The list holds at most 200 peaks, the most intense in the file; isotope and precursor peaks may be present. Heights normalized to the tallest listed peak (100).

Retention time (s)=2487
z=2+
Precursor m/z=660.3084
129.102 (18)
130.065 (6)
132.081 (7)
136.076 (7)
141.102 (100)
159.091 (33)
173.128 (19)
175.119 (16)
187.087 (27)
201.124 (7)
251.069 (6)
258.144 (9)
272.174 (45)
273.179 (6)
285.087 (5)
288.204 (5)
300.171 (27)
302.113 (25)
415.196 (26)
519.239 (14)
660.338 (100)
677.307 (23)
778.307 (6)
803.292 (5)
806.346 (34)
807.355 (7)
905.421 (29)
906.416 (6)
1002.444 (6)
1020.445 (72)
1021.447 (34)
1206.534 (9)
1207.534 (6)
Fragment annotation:
519.239,y4+
677.307,y6+ +SA
806.346,y7+ +E
905.421,y8+ +V
1020.445,y9+ +D
1206.534,y10+ +W
300.171,b2+ +IW
415.196,b3+ +D
129.102,y1-H2O+
258.144,y2-H2O+
1002.444,y9-H2O+
272.174,a2+
302.113,internal WD
159.091,Imm-W
273.179,a2+ iso1
807.355,y7+ iso1
1021.447,y9+ iso1
1207.534,y10+ iso1
Proposed peptide: IWDVESANEEK (prob. 99%)
Mods: none
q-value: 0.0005

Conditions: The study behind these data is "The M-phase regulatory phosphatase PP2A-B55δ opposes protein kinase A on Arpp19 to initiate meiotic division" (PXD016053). The sample is from Xenopus laevis. enzyme=trypsin. Mass spectrometer: Q Exactive Plus.